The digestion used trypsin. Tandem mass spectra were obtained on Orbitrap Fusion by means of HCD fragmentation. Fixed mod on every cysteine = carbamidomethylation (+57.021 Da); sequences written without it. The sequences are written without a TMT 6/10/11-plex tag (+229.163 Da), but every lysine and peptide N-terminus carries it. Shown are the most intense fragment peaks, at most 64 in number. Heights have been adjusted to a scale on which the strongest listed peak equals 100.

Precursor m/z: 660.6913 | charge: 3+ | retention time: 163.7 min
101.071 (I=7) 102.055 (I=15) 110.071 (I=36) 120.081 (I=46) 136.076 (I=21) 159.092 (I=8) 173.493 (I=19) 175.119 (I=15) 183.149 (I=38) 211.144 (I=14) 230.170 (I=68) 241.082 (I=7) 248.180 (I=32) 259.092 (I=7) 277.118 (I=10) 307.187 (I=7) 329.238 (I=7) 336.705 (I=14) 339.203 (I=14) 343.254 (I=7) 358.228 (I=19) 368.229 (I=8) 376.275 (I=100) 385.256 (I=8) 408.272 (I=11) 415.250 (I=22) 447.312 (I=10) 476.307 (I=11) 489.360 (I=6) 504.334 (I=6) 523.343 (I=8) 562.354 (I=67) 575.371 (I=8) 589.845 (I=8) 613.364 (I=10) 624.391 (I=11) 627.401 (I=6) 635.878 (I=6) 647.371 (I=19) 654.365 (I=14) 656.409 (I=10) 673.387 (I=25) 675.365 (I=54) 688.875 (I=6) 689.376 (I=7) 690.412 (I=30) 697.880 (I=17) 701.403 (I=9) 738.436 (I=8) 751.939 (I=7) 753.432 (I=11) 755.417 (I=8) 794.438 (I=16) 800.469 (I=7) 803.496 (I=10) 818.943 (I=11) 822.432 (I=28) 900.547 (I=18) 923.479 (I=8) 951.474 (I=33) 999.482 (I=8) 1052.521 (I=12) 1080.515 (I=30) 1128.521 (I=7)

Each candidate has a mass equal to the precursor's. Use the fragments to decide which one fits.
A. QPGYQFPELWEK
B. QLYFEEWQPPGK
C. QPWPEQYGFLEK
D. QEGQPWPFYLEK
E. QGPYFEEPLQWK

QGPYFEEPLQWK, listed as E. Number of matched b and y ions: 3 for A, 3 for B, 2 for C, 3 for D and 11 for E.

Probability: 99%
Explained peaks: immonium Q at 101.071 | immonium E at 102.055 | immonium F at 120.081 | immonium Y at 136.076 | immonium W at 159.092 | int. PL-CO at 183.149 | int. PL at 211.144 | cleaved tag at 230.170 | int. EE-H2O at 241.082 | int. EE at 259.092 | int. FE at 277.118 | int. PLQ at 339.203 | b1 at 358.228 | y1 at 376.275 | b2 at 415.250 | y2 at 562.354 | a4 at 647.371 | y3-NH3 at 673.387 | b4 at 675.365 | y3 at 690.412 | a5 at 794.438 | y4 at 803.496 | b5 at 822.432 | y5 at 900.547 | a6 at 923.479 | b6 at 951.474 | a7 at 1052.521 | b7 at 1080.515